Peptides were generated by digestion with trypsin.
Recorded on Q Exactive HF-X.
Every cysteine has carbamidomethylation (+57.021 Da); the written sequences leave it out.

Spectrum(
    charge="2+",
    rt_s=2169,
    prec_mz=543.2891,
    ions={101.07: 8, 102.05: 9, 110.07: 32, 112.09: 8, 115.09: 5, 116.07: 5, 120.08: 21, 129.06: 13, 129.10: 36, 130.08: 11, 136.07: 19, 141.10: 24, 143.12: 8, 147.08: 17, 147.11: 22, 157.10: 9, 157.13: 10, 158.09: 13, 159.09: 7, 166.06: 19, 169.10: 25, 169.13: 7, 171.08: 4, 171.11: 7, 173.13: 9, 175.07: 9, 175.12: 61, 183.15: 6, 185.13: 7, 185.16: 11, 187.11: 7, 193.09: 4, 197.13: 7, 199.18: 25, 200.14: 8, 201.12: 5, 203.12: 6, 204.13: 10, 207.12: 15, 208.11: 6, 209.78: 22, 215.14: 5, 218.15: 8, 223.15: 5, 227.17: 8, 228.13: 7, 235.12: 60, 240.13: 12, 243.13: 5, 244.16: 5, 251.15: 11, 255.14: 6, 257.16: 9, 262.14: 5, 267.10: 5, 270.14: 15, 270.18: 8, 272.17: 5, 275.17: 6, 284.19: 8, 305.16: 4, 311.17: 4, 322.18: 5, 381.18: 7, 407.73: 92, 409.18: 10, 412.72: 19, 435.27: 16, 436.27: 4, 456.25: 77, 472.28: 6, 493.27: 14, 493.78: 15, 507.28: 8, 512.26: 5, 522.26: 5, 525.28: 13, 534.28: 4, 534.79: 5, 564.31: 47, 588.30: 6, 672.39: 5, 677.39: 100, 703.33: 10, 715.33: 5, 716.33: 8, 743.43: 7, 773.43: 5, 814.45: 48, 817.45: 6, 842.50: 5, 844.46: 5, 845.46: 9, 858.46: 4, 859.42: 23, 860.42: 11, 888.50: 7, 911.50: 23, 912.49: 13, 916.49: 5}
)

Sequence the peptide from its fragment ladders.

Precursor m/z = 543.2891, charge = 2+, neutral mass = 1084.564 Da.

y ions, from the C-terminus, starting at water plus a proton (19.018):
y1 175.12: +156.10 = R
y2 322.18: +147.06 = F
y3 435.27: +113.09 = L/I
y4 564.31: +129.04 = E
y5 677.39: +113.08 = L/I
y6 814.45: +137.06 = H
y7 911.50: +97.05 = P
Mass difference, last y ion to MH+: 174.07 = maybe S + S

Beginning at a proton (1.007), read the b ions from the N-terminus:
b2 175.07: +174.06 = maybe S + S
b4 409.18: +234.11 = perhaps A + Y, or F + S, or H + P (order unknown)
b5 522.26: +113.08 = L/I

What the steps support is <gap 174.06>PHLELFR; they leave the rest open. Any L could be I.

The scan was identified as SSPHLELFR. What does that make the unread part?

SS accounts for the 174.06 gap (calc. 174.064).
The whole peptide comes to 1084.567 Da, against 1084.564 measured.

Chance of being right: 99%
Assignments: {"y5": 677.39, "y6²⁺": 407.73, "y7²⁺": 456.25, "y1": 175.12, "int(PH)": 235.12, "y6": 814.45, "y4": 564.31, "immonium H": 110.07, "y7": 911.50, "immonium F": 120.08, "a2": 147.08, "y3": 435.27, "int(PH-CO)": 207.12, "int(HLEL)": 493.27, "y1-NH3": 158.09, "int(HL)": 251.15, "b4": 409.18, "immonium E": 102.05, "b2": 175.07, "immonium R-NH3": 112.09, "y2": 322.18, "b5": 522.26, "int(HL-CO)": 223.15, "int(LE-CO)": 215.14, "int(LE)": 243.13, "y2-NH3": 305.16, "precursor-H2O²⁺": 534.28}